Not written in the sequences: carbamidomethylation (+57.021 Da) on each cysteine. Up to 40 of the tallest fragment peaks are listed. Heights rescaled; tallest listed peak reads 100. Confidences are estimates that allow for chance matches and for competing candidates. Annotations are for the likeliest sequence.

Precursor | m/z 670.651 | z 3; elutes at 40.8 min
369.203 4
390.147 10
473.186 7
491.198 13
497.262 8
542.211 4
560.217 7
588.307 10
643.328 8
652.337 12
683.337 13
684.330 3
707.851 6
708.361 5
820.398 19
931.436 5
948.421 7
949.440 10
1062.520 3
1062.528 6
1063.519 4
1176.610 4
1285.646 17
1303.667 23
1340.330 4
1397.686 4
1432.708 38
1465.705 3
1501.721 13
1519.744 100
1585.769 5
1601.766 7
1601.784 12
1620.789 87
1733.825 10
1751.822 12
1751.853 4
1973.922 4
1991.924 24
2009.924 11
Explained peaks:
* 369.203 = y3
* 390.147 = b3
* 473.186 = b4-H2O
* 491.198 = b4
* 497.262 = y4
* 560.217 = b5-H2O
* 588.307 = y9²⁺
* 643.328 = y10-H2O²⁺
* 652.337 = y10²⁺
* 683.337 = y5
* 707.851 = y11-H2O²⁺
* 820.398 = y6
* 931.436 = y7-H2O
* 948.421 = b8
* 949.440 = y7
* 1062.520 = y8
* 1063.519 = y8 13C
* 1285.646 = y10-H2O
* 1303.667 = y10
* 1432.708 = y11
* 1501.721 = y12-H2O
* 1519.744 = y12
* 1620.789 = y13
* 1733.825 = y14-H2O
* 1751.822 = y14
* 2009.924 = precursor
Candidates:
- (pyro)-QFMTSEQLLEHWQGHR | 99%
Mods: cyclisation to pyroglutamate on the N-terminus
Formula: C89H128N26O26S
Calculated monoisotopic mass: 2008.9214 Da
Explained intensity: 84%
From protein: Damage-inducible protein DinB (D1632_06835, A0A3M7LCU8)
Residues: 10-25
Observed mass: 2008.931 Da

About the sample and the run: The sample was sourced from Chryseobacterium nematophagum. Recorded for this sample: material: culture supernatant (secreted proteins); time: overnight culture; extract: TCA precipitation. Digestion was done with trypsin. Instrument = timsTOF HT.